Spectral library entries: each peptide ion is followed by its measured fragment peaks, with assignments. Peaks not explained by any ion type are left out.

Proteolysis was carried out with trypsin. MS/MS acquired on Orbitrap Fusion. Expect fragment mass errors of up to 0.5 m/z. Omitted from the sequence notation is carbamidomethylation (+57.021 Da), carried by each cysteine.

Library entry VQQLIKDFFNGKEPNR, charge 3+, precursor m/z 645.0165
120.1	201	imm F
175.1	199	y1
211.1	324	b2-NH3
228.1	877	b2
356.2	434	b3
386.3	562	y3
515.3	498	y4
569.3	207	y14+++
582.4	183	b5
612.8	316	y10++
639.3	360	precursor-H2O+++
676.3	572	y11++
682.4	183	y6-H2O
683.3	186	y6-NH3
700.3	425	y6
701.4	195	y6 isotope
732.8	538	y12++
789.4	645	y13++
814.4	366	y7
853.4	999	y14++
917.4	252	y15++
1223.5	203	y10
ID confidence: confident, 99%